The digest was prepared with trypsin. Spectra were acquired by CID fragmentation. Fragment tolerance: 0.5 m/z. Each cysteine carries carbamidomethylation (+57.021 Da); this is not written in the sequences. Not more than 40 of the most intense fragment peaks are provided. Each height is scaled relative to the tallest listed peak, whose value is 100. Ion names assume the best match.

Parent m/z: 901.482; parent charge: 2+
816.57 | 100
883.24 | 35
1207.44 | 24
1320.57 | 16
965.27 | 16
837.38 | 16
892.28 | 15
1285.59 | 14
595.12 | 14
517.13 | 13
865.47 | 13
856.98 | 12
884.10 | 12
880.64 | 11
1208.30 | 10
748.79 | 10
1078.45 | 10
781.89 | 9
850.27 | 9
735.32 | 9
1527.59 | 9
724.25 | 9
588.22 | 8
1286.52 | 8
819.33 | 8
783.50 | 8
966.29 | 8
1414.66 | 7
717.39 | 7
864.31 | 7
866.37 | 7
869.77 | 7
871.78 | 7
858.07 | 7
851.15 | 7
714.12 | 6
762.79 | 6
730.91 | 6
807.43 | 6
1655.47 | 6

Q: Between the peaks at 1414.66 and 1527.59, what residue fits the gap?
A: Measured gap 112.93 versus residue mass 113.08: a match to leucine or isoleucine (L/I).

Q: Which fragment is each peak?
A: 517.13 (y4), 588.22 (y5), 735.32 (y6), 850.27 (y7), 965.27 (y8), 1078.45 (y9), 1207.44 (y10), 1320.57 (y11), 816.57 (y14++), 724.25 (b7), 837.38 (b8), 1285.59 (b12), 1414.66 (b13), 1527.59 (b14), 807.43 (y14-H2O++), 819.33 (b8-H2O), 595.12 (b6 or y10-H2O++), 892.28 (p-H2O++), 966.29 (y8 isotope), 1208.30 (y10 isotope), 1286.52 (b12 isotope)

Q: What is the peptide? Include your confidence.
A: VAPTLIELDDFAELQK
Est. probability: 99%

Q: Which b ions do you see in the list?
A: b7, b8, b12, b13 and b14.

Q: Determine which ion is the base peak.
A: What appears at m/z 816.57 is y14++, namely the last 14 residues (PTLIELDDFAELQK), charge 2+.

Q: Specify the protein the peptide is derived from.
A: Bifunctional protein PutA (putA, P09546), residues 1002 to 1017.